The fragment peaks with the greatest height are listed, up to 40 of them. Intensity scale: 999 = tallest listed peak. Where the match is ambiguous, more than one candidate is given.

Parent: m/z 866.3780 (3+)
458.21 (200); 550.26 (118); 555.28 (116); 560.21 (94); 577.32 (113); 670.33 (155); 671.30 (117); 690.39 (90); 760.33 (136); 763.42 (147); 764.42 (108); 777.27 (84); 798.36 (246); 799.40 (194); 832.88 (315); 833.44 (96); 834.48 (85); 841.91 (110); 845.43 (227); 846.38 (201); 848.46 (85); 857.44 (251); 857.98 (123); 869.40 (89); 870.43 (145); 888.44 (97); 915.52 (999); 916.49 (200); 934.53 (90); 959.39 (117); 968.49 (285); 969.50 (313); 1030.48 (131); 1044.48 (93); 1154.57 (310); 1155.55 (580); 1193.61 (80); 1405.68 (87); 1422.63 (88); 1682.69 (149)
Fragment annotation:
* 690.39 = y8
* 915.52 = y11 +PGA
* 458.21 = y11^2
* 1044.48 = y12 +E
* 550.26 = b4
* 760.33 = b6 +PL
* 888.44 = b7 +Q
* 959.39 = b8 +A
* 1030.48 = b9 +A
* 1193.61 = b10 +Y
* 777.27 = b13^2 +C(cam)VT
* 1682.69 = b14 +E
* 841.91 = b14^2
* 870.43 = b7-H2O
* 832.88 = b14-H2O^2
* 916.49 = y11 13C
Proposed sequence: MC(cam)EEPLQAAYC(cam)VTEPGAGSDVGGAK
Estimated confidence: 90%
PTMs: carbamidomethylation on C2 and carbamidomethylation on C11; Backbone bonds with an ion: 9 of 24; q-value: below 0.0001; Taxon: Prymnesium parvum; Measured neutral mass: 2596.112 Da; Residues whose order the peaks leave open: M1-E4, P5-L6, C11-T13, P15-A17, G18-K25

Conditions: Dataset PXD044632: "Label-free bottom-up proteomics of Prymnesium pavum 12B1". Taxon: Prymnesium parvum. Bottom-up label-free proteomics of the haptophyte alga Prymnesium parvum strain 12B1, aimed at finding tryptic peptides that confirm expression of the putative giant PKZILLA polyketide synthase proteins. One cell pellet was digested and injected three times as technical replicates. Sample details: strain: 12B1; material: lyophilized cell pellet; extract: tryptic peptides (urea/SDS lysate). Peptides were produced with trypsin as the protease. Measured on Orbitrap Fusion (CID). The fragment scans are low resolution (about ±0.5 m/z).